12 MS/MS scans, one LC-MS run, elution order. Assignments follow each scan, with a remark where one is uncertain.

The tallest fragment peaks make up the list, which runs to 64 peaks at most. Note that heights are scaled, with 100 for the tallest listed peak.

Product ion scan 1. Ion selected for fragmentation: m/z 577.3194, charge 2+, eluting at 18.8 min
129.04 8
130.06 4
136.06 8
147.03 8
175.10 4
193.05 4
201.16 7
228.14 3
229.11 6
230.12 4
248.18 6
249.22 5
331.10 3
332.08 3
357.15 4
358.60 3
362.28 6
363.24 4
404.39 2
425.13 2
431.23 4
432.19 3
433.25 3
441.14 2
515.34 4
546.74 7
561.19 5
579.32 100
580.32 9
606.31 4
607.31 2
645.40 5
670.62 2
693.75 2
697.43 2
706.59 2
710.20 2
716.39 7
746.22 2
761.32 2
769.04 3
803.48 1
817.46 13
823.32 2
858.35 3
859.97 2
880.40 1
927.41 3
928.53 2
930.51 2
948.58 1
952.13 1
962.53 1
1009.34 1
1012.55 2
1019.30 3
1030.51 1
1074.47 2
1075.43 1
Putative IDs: unassigned

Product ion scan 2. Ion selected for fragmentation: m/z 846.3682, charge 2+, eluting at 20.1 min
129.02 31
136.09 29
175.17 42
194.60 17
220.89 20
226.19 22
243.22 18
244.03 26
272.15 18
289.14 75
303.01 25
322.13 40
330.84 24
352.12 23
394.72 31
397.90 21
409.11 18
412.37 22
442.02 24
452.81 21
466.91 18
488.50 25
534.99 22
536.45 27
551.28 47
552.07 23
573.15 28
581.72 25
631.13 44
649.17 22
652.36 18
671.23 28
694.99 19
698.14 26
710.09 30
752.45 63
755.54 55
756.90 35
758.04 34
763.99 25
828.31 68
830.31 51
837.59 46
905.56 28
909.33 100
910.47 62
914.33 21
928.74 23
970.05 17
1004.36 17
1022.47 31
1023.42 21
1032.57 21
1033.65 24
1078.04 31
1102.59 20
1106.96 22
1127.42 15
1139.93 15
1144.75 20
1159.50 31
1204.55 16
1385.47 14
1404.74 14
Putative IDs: unidentified

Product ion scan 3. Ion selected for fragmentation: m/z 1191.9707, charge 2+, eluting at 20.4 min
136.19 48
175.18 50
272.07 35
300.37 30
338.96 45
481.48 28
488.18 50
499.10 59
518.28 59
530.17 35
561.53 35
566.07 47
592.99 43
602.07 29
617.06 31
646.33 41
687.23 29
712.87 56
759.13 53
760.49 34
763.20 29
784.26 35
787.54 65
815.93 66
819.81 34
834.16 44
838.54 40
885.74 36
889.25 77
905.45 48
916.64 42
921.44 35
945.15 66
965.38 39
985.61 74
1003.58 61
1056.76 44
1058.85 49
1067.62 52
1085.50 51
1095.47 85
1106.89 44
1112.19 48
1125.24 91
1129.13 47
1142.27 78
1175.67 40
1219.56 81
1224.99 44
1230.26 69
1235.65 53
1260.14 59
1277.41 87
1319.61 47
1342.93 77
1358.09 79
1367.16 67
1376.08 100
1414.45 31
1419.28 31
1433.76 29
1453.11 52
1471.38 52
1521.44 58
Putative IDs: not identified

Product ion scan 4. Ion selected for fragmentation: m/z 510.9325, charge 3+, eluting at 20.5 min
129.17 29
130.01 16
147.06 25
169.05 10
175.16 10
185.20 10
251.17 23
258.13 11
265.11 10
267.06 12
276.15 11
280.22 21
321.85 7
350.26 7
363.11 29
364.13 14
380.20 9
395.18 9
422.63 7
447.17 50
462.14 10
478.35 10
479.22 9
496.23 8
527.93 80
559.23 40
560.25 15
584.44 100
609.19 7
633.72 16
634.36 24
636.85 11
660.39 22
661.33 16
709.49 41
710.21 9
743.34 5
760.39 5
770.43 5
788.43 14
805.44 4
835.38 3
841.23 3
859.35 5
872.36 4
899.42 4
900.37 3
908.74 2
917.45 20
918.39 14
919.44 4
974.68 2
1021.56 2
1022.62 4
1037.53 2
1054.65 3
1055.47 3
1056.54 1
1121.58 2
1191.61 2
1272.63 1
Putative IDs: unidentified

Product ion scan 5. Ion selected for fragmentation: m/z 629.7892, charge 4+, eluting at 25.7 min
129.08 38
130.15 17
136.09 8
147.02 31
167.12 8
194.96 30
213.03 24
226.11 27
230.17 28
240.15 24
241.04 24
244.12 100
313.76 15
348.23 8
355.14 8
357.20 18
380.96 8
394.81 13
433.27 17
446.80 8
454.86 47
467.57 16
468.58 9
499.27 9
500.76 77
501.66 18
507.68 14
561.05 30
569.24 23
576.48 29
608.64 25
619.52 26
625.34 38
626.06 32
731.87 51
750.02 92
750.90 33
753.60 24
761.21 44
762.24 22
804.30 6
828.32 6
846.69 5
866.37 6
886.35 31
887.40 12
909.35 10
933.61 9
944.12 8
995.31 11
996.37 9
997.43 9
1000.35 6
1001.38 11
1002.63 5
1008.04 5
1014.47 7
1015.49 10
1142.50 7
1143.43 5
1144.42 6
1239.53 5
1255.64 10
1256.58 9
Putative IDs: no reliable match

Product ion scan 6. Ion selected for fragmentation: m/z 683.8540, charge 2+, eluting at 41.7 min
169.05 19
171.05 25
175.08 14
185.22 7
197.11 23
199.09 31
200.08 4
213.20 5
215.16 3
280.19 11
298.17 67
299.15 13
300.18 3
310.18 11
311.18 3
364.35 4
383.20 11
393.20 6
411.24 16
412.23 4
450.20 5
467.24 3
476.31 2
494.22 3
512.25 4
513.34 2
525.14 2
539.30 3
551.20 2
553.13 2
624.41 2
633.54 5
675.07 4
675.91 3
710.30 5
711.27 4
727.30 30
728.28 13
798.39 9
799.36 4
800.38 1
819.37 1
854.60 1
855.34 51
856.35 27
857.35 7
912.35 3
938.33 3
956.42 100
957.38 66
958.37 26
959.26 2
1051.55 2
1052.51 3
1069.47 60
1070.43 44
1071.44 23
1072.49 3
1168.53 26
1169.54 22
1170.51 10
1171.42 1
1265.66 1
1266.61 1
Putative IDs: unidentified

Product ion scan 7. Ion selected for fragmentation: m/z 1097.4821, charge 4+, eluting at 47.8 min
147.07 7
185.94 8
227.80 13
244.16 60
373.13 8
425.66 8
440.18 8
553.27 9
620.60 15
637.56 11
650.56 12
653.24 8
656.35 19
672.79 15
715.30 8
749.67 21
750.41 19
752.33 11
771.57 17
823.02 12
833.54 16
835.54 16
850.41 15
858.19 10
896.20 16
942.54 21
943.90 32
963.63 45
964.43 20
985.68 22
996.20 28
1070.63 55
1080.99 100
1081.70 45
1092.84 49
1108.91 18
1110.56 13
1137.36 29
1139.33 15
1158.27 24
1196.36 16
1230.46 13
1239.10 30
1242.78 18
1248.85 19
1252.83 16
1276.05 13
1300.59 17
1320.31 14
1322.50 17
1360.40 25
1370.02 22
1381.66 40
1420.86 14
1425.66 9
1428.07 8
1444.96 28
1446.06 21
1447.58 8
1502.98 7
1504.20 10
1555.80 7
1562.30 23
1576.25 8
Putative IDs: no peptide assigned

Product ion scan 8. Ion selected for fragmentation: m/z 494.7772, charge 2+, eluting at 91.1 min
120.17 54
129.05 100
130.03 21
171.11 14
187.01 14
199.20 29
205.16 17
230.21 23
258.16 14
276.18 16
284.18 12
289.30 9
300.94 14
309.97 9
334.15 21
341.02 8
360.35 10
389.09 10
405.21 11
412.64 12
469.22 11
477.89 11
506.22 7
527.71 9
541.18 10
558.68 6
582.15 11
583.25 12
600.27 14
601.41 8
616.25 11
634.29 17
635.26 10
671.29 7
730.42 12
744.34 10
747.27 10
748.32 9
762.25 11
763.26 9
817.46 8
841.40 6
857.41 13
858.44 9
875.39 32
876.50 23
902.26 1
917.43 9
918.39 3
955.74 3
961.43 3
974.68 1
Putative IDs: unassigned

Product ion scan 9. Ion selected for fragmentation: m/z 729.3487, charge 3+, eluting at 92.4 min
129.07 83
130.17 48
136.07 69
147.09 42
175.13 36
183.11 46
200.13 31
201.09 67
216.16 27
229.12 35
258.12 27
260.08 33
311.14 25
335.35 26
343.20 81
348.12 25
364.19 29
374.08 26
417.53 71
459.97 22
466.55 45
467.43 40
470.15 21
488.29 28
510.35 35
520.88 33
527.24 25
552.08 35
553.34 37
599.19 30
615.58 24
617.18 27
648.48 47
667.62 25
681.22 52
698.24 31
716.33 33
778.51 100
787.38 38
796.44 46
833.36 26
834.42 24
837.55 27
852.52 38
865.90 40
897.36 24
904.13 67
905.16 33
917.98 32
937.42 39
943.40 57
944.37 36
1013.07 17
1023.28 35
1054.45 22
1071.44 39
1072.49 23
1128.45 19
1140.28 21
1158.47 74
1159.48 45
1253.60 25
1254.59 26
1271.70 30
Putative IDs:
#1 EVMQEVAQLSQFDEELYK	very high, 99%
Mods: none; Residues whose order the peaks leave open: E1-V2, M3-Q4, E14-Y17
Marked peaks: [(147.09, "y1"), (681.22, "y5"), (796.44, "y6"), (943.40, "y7"), (1071.44, "y8"), (1158.47, "y9"), (1271.70, "y10"), (229.12, "b2"), (488.29, "b4"), (617.18, "b5"), (716.33, "b6"), (787.38, "b7"), (129.07, "y1-H2O"), (1054.45, "y8-NH3"), (1253.60, "y10-H2O"), (1254.59, "y10-NH3"), (470.15, "b4-H2O"), (599.19, "b5-H2O"), (698.24, "b6-H2O"), (897.36, "b8-H2O"), (201.09, "a2"), (136.07, "imm(Y)"), (944.37, "y7 13C"), (1072.49, "y8 13C"), (1159.48, "y9 13C")]

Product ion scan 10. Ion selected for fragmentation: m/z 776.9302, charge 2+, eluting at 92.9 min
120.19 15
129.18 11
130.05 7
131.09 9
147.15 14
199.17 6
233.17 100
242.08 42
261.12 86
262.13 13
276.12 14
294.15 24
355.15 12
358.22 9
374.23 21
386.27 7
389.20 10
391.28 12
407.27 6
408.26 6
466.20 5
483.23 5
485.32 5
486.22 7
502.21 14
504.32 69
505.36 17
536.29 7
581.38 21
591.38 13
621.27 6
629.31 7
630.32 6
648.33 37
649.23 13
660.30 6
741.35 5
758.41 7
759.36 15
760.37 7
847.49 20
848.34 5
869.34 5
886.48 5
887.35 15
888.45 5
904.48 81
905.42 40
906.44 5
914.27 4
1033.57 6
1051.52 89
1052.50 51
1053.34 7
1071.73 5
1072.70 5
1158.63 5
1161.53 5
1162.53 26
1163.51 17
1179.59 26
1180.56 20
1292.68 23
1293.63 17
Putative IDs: none found

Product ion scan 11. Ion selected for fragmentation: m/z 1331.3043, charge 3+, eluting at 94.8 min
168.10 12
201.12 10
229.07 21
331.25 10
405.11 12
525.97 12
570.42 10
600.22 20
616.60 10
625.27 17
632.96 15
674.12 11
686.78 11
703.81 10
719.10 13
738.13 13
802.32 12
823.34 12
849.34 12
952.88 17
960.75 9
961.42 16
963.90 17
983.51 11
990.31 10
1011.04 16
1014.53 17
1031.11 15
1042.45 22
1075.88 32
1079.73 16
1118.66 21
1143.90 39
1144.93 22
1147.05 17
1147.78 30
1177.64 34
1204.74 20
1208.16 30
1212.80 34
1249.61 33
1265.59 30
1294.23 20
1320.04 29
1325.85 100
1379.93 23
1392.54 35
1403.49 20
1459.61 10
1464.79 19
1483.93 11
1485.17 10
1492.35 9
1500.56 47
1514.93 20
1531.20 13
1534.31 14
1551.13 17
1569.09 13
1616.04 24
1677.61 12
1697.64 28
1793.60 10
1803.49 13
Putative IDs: none found

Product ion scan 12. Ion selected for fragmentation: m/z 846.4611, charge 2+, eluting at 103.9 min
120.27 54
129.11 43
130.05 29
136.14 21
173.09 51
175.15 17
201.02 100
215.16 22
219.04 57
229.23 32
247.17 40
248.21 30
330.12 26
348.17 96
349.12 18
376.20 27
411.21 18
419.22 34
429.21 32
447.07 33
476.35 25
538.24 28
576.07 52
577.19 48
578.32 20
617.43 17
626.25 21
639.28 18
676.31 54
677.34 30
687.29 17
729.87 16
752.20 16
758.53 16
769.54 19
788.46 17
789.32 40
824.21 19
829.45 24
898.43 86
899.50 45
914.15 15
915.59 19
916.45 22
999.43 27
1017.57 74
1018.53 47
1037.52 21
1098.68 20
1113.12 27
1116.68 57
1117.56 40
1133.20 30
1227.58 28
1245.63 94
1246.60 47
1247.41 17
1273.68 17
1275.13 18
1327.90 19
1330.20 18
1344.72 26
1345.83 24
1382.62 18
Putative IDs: no reliable match

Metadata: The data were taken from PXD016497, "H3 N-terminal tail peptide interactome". The sample comes from Xenopus laevis. Sample details: material: egg extract; extract: biotinylated H3.3 N-terminal tail peptide pull-down, streptavidin beads. The peptides result from digestion with trypsin. Spectra were acquired by HCD fragmentation; the instrument was Orbitrap Fusion. Low-resolution MS/MS; allow 0.5 m/z on fragment masses.